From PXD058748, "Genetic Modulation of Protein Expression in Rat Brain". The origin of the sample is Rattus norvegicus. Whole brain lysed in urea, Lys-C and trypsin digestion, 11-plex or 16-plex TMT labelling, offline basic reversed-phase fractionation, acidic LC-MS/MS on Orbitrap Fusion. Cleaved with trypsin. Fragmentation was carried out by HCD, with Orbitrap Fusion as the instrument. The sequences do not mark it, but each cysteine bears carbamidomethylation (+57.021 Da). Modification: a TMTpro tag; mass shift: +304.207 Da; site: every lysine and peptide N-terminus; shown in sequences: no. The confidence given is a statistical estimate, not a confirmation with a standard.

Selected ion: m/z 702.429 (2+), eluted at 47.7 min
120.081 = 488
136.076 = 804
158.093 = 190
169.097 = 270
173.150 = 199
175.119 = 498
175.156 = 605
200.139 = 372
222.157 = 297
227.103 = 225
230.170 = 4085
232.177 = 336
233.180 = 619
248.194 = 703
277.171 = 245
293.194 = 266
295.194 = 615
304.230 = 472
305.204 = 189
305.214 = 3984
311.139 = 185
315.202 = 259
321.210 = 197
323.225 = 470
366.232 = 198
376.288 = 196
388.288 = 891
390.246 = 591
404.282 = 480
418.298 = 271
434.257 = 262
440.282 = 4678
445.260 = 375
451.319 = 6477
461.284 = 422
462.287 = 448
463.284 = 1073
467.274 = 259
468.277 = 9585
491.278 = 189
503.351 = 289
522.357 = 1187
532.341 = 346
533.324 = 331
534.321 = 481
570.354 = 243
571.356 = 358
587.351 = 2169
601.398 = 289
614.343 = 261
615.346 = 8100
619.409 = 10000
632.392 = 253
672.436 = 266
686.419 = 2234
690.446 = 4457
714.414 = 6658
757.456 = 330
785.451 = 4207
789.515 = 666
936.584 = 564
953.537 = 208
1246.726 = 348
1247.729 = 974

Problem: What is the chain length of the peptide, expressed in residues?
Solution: 7 residues in total.

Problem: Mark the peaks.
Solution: 451.319 is y1 +K; 522.357 is y2 +A; 619.409 is y3 +P; 690.446 is y4 +A; 789.515 is y5 +V; 936.584 is y6 +F; 468.277 is b1 +Y; 615.346 is b2 +F; 714.414 is b3 +V; 785.451 is b4 +A; 953.537 is b6 +PA; 601.398 is y3-H2O; 672.436 is y4-H2O; 440.282 is a1; 587.351 is a2; 686.419 is a3; 757.456 is a4; 169.097 is int AP; 120.081 is F immonium; 136.076 is Y immonium; 305.214 is tag ion

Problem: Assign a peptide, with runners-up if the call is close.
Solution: YFVAPAK (confidence 0.99)

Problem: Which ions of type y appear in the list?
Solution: y1, y2, y3, y4, y5 and y6.

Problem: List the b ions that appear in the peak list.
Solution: b1, b2, b3, b4 and b6.